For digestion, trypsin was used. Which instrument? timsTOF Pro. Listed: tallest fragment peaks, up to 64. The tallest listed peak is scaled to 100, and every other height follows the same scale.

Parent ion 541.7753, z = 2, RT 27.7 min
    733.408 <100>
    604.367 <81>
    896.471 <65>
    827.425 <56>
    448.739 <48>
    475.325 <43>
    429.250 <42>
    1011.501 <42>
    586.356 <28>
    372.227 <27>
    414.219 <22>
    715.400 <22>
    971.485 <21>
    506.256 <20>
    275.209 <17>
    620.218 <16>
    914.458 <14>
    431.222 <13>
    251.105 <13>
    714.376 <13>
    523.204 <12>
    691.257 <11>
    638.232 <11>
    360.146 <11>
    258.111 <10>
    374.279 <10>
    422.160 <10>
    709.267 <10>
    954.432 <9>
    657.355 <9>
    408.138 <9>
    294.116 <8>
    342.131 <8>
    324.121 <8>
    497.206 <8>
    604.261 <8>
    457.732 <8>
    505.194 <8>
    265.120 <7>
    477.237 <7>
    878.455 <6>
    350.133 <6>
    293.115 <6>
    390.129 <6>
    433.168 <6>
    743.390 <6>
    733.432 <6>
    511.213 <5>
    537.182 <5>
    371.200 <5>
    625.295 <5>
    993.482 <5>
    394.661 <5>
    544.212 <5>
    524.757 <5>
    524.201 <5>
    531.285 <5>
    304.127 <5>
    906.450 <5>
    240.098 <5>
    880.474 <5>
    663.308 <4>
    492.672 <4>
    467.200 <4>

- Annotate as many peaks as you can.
    265.120 internal-YE-CO
  275.209 y2
  293.115 internal-YE
  350.133 b3
  374.279 y3
  390.129 internal-DYE-H2O
  408.138 internal-DYE
  448.739 y7++
  475.325 y4
  506.256 y8++
  523.204 internal-YEET
  537.182 internal-DYEE
  586.356 y5-H2O
  604.367 y5
  691.257 b6-H2O
  709.267 b6
  715.400 y6-H2O
  733.408 y6
  878.455 y7-H2O
  896.471 y7
  993.482 y8-H2O
  1011.501 y8

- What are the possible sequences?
  ADYEETVKK, 99%

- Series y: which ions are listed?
  y2, y3, y4, y5, y6, y7 and y8.